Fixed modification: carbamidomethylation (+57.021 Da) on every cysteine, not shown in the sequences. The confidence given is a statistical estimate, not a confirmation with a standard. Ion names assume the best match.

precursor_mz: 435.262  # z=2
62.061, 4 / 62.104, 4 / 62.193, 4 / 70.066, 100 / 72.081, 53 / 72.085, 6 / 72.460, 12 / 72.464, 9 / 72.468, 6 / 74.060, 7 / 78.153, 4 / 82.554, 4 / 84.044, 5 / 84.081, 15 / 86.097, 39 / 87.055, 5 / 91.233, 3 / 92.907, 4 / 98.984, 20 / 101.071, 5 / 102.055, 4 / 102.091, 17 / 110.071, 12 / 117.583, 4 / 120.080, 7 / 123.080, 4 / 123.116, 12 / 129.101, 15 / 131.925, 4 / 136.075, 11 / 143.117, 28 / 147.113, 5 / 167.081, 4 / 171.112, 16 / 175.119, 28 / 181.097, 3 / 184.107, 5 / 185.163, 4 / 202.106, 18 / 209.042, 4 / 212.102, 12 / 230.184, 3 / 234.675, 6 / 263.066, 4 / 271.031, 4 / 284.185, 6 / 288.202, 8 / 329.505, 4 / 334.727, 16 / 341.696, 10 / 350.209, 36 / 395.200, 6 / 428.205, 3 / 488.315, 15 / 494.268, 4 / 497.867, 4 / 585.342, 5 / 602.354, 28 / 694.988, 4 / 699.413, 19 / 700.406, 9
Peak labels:
70.066 → imm(P)
72.081 → imm(V)
86.097 → imm(L/I)
87.055 → imm(N)
143.117 → a2
171.112 → b2
175.119 → y1
184.107 → int PN-CO
212.102 → int PN
288.202 → y2
341.696 → y6-NH3++
350.209 → y6++
488.315 → y4
585.342 → y5-NH3
602.354 → y5
699.413 → y6
Candidates:
* VAPNSLLR (99%)
Elemental formula: C38H68N12O11 | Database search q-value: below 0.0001 | Neutral mass: 868.509 Da | Residues whose order the peaks leave open: V1-A2, S5-L6

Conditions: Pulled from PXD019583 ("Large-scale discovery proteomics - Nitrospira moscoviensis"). The origin of the sample is Nitrospira moscoviensis. Experimental condition: run type: fraction series; strain: M-1; genome: NZ_CP011801.1; material: cells; medium: NOB mineral salts medium with nitrite; setting: membrane bioreactor, steady state; extract: soluble protein fraction, high pH reversed-phase fractionated; fraction: high pH fraction 8. Proteolytic enzyme: trypsin. These spectra were measured on Q Exactive.